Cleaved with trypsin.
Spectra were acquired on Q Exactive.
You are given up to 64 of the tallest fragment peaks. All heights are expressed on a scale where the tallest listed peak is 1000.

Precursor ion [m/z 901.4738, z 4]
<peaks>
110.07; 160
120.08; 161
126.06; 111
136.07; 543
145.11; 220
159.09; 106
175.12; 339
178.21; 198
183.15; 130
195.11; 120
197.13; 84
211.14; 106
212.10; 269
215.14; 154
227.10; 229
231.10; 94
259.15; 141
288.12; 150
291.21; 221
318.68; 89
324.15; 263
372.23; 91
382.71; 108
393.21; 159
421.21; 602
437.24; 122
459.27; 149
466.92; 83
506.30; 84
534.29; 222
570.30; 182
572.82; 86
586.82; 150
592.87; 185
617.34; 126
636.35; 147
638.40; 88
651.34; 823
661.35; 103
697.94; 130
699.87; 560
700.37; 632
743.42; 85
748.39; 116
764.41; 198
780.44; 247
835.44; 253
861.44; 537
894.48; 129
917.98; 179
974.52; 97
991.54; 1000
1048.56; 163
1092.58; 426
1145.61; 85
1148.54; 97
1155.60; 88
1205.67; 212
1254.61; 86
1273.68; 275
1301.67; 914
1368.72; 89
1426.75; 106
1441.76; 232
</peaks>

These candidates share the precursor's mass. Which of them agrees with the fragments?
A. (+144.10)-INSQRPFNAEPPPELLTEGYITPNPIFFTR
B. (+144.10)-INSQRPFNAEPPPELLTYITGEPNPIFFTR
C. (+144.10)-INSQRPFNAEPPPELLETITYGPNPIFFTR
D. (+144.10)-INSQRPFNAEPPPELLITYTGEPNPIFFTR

A, which is (+144.10)-INSQRPFNAEPPPELLTEGYITPNPIFFTR. The matched b and y ions number 19 for A, 16 for B, 17 for C and 16 for D.

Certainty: almost certain
Marked peaks:
- 991.54: y8
- 1301.67: b10
- 651.34: b10^2+
- 700.37: b11^2+ 13C
- 421.21: int EPPP
- 699.87: b11^2+
- 136.07: Y immonium
- 861.44: b14^2+
- 1092.58: y9
- 175.12: y1
- 1273.68: a10
- 212.10: int PN
- 324.15: int EPP
- 780.44: y6
- 227.10: int EP
- 534.29: int PPPEL
- 145.11: whole tag
- 1205.67: y10
- 570.30: y4
- 917.98: b15^2+
- 120.08: F immonium
- 215.14: int LT
- 288.12: int TEG
- 586.82: b9^2+
- 459.27: b3
- 183.15: int PI-CO
- 894.48: y7
- 437.24: int PPEL
- 195.11: int PP
- 748.39: b12^2+
- 211.14: int PI
- 974.52: b16^2+
- 231.10: int TE
- 372.23: b2
- 1368.72: y11
- 1155.60: b9-NH3
- 743.42: b5
- 197.13: int LT-H2O